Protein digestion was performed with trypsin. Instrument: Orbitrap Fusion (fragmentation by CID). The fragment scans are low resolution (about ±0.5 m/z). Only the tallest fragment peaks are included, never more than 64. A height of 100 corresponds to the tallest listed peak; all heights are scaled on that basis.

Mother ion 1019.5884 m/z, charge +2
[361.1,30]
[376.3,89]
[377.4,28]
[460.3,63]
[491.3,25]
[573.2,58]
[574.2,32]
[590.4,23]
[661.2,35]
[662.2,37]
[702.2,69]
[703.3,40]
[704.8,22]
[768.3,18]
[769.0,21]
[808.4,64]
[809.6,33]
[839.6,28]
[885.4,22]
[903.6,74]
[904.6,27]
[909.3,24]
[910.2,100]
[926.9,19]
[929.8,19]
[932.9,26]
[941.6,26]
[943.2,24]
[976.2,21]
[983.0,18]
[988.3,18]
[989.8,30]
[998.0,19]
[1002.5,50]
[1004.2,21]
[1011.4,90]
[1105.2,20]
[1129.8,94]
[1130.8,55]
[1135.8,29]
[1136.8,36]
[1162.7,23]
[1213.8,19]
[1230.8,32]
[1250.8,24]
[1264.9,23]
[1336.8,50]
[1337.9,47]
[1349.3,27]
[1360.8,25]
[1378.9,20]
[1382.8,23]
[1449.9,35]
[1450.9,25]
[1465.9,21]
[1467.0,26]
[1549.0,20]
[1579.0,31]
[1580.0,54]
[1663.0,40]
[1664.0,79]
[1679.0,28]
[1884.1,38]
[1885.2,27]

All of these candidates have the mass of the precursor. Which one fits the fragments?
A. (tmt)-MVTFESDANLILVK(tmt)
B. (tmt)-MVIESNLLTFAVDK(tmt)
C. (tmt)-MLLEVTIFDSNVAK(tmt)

Answer B: (tmt)-MVIESNLLTFAVDK(tmt). In terms of matched b and y ions, the counts are 8 for A, 19 for B and 6 for C.

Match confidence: almost certain
Interpreted peaks: b1+ at 361.1, y1+ at 376.3, y1+ M+1 at 377.4, b2+ at 460.3, y2+ at 491.3, b3+ at 573.2, y3+ at 590.4, y4+ at 661.2, b4+ at 702.2, b4+ M+1 at 703.3, y5+ at 808.4, y5+ M+1 at 809.6, y13++ at 839.6, b6-H2O+ at 885.4, b6+ at 903.6, b6+ M+1 at 904.6, y6+ at 909.3, b8+ at 1129.8, b8+ M+1 at 1130.8, y8+ at 1135.8, b9-NH3+ at 1213.8, b9+ at 1230.8, y10+ at 1336.8, y10+ M+1 at 1337.9, b10-NH3+ at 1360.8, y11+ at 1465.9, y12+ at 1579.0, b13+ at 1663.0